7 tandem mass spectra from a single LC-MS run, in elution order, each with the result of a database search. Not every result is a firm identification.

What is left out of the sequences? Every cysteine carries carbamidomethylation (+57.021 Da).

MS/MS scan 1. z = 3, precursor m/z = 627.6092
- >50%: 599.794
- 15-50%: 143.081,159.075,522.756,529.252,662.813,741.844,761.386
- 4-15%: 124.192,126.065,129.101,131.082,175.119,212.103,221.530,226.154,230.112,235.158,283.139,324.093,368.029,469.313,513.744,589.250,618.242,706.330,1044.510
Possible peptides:
1. AASAASGS[Phospho]PGPGEGSAGGEKR (0.85)
2. none of these (0.15)
Share of listed intensity explained: 77%
Organism: Homo sapiens
Fragment ions: 131.082 internal AS-CO, 143.081 b2, 159.075 internal AS, 175.119 y1, 212.103 b3-H2O, 230.112 b3, 283.139 b4-H2O, 513.744 y11-H2O^2, 522.756 y11^2, 599.794 y13^2, 662.813 y15-H3PO4^2, 706.330 y16-H3PO4^2, 741.844 y17-H3PO4^2, 761.386 y8, 1044.510 y11

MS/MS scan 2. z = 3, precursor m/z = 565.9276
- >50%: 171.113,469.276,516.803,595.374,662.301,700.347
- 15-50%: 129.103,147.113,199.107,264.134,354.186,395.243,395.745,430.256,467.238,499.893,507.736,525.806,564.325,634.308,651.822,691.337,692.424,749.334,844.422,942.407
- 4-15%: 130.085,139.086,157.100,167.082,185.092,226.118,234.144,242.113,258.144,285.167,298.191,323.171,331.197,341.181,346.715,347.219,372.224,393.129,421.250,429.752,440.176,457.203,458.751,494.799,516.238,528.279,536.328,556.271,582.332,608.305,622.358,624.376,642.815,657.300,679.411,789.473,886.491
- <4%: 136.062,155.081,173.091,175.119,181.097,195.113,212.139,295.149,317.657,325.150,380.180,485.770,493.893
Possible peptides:
1. PTPSGTNVGSSGRS[Phospho]PSK (0.60)
2. PTPSGTNVGS[Phospho]SGRSPSK (0.20)
3. PTPSGTNVGSS[Phospho]GRSPSK (0.10)
These differ only in where the modification sits.
Organism: Homo sapiens
Fragment ions (best match): 129.103 y1-H2O, 130.085 y1-NH3, 147.113 y1, 171.113 a2, 181.097 b2-H2O, 199.107 b2, 234.144 y2, 242.113 internal PSG, 331.197 y3, 457.203 internal PSGTN, 499.893 y15^3, 556.271 internal PSGTNV, 608.305 y13-H3PO4^2, 634.308 b14-H3PO4^2, 651.822 y14-H3PO4^2, 657.300 y13^2, 700.347 y15-H3PO4^2, 749.334 y15^2, 844.422 y9-H3PO4, 942.407 y9

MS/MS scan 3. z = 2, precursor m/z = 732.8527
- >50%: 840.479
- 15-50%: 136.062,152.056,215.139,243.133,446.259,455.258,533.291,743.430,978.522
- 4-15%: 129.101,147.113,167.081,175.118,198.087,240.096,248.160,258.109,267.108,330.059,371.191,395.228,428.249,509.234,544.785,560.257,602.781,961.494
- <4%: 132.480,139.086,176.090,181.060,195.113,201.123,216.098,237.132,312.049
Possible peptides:
1. IEQSS[Phospho]PPLSPTTK (0.90)
2. IEQS[Phospho]SPPLSPTTK (0.10)
These differ only in where the modification sits.
Share of listed intensity explained: 72%
Organism: Homo sapiens
Fragment ions (best match): 129.101 y1-H2O, 147.113 y1, 195.113 internal PP, 198.087 internal QS-H2O, 201.123 internal LS, 215.139 a2, 216.098 internal QS, 240.096 internal EQ-H2O, 243.133 b2, 248.160 y2, 258.109 internal EQ, 371.191 b3, 395.228 internal PPLS, 428.249 y4-H2O, 446.259 y4, 455.258 y9-H3PO4^2, 533.291 y5, 602.781 y11-H2O^2, 743.430 y7, 840.479 y8

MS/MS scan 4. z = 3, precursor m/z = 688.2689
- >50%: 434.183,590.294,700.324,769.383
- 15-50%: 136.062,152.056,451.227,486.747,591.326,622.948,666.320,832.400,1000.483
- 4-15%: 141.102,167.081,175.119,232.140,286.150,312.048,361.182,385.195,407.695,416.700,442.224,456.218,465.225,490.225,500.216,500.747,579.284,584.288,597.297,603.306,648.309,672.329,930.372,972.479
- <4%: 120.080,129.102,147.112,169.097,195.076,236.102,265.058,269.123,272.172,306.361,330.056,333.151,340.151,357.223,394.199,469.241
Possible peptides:
1. ERVPDS[Phospho]PS[Phospho]PAPS[Phospho]LEEGR (0.98)
Share of listed intensity explained: 43%
Organism: Homo sapiens
Fragment ions: 141.102 internal PA-CO, 169.097 internal PA, 175.119 y1, 232.140 y2, 265.058 internal S[Phospho]P, 269.123 b2-NH3, 286.150 b2, 357.223 a3, 361.182 y3, 385.195 y7-H3PO4^2, 434.183 y7^2, 469.241 y9-H3PO4^2, 490.225 y4, 579.284 b5-H2O, 597.297 b5, 603.306 y5, 666.320 b6-H3PO4, 672.329 y6-H3PO4, 769.383 y7-H3PO4, 930.372 b8-H3PO4

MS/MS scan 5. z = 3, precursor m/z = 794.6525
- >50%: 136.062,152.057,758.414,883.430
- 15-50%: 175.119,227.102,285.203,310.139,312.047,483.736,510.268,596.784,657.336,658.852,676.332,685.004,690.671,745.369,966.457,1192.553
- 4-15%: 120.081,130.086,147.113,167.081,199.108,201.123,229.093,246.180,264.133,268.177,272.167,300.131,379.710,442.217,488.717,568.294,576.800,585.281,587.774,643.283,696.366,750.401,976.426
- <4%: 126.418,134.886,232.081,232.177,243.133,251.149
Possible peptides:
1. KRPTSTSS[Phospho]S[Phospho]PET[Phospho]PEFSTFR (0.55)
2. KRPTS[Phospho]TSSS[Phospho]PET[Phospho]PEFSTFR (0.10)
3. KRPTSTS[Phospho]SS[Phospho]PET[Phospho]PEFSTFR (0.10)
4. KRPT[Phospho]STSSS[Phospho]PET[Phospho]PEFSTFR (0.05)
5. none of these (0.20)
These differ only in where the modification sits.
Fragment ions (best match): 120.081 imm(F), 175.119 y1, 199.108 internal PT, 227.102 internal PE, 268.177 b2-NH3, 285.203 b2, 379.710 b7^2, 442.217 y7^2, 483.736 y8-H3PO4^2, 510.268 y4, 596.784 y10-H3PO4^2, 657.336 y5, 758.414 b7, 883.430 y7, 1192.553 y10-H3PO4

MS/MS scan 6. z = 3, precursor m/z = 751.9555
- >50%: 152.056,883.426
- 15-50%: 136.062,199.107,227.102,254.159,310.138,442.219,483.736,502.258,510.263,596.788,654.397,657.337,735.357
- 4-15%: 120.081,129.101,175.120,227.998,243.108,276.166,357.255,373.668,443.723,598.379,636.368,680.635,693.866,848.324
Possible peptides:
1. RPTSTSS[Phospho]S[Phospho]PET[Phospho]PEFSTFR (0.15)
2. RPTS[Phospho]TSSS[Phospho]PET[Phospho]PEFSTFR (0.15)
3. RPTSTS[Phospho]SS[Phospho]PET[Phospho]PEFSTFR (0.10)
4. RPT[Phospho]STSSS[Phospho]PET[Phospho]PEFSTFR (0.05)
5. none of these (0.55)
These differ only in where the modification sits.
Fragment ions (best match): 120.081 imm(F), 175.120 y1, 199.107 internal PT, 227.102 internal PE, 254.159 b2, 442.219 y7^2, 483.736 y8-H3PO4^2, 510.263 y4, 596.788 y10-H3PO4^2, 657.337 y5, 883.426 y7

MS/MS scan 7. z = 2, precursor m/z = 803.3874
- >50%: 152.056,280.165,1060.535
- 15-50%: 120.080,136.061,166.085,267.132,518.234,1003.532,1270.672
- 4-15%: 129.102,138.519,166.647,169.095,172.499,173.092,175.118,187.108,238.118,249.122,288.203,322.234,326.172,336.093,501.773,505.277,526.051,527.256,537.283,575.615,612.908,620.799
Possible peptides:
1. APS[Phospho]PLGPTRDPVATF (0.90)
Share of listed intensity explained: 41%
Organism: Homo sapiens
Fragment ions: 120.080 imm(F), 166.085 y1, 169.095 b2, 173.092 internal AT, 238.118 b3-H3PO4, 249.122 y2-H2O, 267.132 y2, 336.093 b3, 505.277 b6-H3PO4, 1060.535 y10, 1270.672 y12

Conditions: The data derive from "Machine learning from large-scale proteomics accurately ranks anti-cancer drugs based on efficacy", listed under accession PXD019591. Derived from Homo sapiens. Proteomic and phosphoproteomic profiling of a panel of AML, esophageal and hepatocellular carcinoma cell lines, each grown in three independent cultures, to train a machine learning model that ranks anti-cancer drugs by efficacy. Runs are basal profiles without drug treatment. Sample details: material: cancer cell line. Digest: trypsin. For these measurements the instrument was Q Exactive Plus.